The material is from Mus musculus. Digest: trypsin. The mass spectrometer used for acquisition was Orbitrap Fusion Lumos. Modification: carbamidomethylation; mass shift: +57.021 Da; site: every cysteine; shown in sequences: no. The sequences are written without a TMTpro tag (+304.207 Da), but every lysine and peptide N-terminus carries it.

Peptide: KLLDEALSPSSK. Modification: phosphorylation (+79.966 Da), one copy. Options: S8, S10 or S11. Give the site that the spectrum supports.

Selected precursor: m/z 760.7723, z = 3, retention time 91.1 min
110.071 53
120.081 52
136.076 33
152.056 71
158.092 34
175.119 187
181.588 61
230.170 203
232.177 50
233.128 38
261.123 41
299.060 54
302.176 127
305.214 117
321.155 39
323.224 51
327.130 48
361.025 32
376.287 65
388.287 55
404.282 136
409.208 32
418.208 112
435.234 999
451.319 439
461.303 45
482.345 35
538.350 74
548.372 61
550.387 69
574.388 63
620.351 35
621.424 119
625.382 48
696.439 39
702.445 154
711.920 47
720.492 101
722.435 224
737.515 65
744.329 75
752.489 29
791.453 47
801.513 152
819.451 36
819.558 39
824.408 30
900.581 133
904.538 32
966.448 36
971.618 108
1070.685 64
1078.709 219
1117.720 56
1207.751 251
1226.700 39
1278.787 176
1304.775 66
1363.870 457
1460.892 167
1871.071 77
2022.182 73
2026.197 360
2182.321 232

What is seen for y3 at 625.382 and y4 at 722.435 fits S8 and does not fit S10. y2 at 538.350, y3 at 625.382 and y4 at 722.435 will fit S8 but will not fit S11. The modification is on S8: KLLDEALS[Phospho]PSSK.

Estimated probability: 0.99
Peak annotations: 305.214 (whole tag), 451.319 (y1), 482.345 (b3 2+), 538.350 (y2), 625.382 (y3), 696.439 (b7 2+), 722.435 (y4), 737.515 (b1), 791.453 (y5-H3PO4), 904.538 (y6-H3PO4), 1078.709 (b4), 1207.751 (b5), 1278.787 (b6), 1460.892 (b8-H3PO4)